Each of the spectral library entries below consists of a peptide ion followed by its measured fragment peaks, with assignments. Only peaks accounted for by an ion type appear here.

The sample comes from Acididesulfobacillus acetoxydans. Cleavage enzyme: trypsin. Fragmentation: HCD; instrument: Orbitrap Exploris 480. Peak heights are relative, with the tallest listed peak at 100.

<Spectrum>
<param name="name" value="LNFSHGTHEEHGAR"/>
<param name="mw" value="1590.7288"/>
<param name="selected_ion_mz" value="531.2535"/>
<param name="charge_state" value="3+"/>
<mzs>102.055 110.072 120.081 175.120 200.140 211.109 225.100 228.135 303.178 375.204 406.521 418.196 440.240 455.542 488.223 493.557 497.230 525.579 556.755 565.761 569.280 600.270 609.277 673.803 682.811 698.323 731.319 739.833 835.384 936.430 993.457</mzs>
<intensities>16 36 19 14 14 23 11 69 26 10 12 14 38 30 12 33 65 25 14 93 32 21 100 29 100 35 27 89 28 21 53</intensities>
<annotation>"imm. E" "imm. H" "imm. F" "y1" "a2" "b2-NH3" "int. SH" "b2" "y3" "b3" "y11(3+)" "y7(2+)" "y4" "y12(3+)" "y9-H2O(2+)" "y13(3+)" "y9(2+)" "prec-NH3(3+)" "y10-H2O(2+)" "y10(2+)" "y5" "y11-H2O(2+)" "y11(2+)" "b12(2+)" "y12(2+)" "y6" "y13-NH3(2+)" "y13(2+)" "y7" "y8" "y9"</annotation>
</Spectrum>
Probability correct: 0.99

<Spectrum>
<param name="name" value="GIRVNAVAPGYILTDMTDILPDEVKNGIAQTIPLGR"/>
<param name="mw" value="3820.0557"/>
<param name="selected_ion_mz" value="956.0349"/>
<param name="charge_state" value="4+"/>
<mzs>136.076 318.146 330.169 431.234 442.281 468.277 549.812 606.353 611.367 656.412 662.891 710.431 753.480 781.472 784.471 845.957 854.478 854.980 911.023 935.550 967.572 1025.071 1075.605 1076.105 1098.613 1141.114 1141.625 1198.639 1211.691 1249.163 1305.704 1306.201 1324.785 1707.965</mzs>
<intensities>16 15 8 12 46 7 27 17 9 10 10 29 7 100 8 11 58 73 32 16 18 18 27 38 37 14 22 16 17 23 12 23 11 21</intensities>
<annotation>"imm. Y" "int. PGY" "int. LTD" "int. PGYI" "y4" "b10(2+)" "b11(2+)" "b12(2+)" "b6" "y6" "b13(2+)" "b7" "a8" "b8" "y7" "y16-NH3(2+)" "y16(2+)" "y16(2+)+i" "y17(2+)" "b10" "y18(2+)" "y19(2+)" "y20(2+)" "y20(2+)+i" "b11" "y21(2+)" "y21(2+)+i" "y22(2+)" "b12" "y23(2+)" "y24(2+)" "y24(2+)+i" "b13" "y16"</annotation>
</Spectrum>
Probability correct: 0.90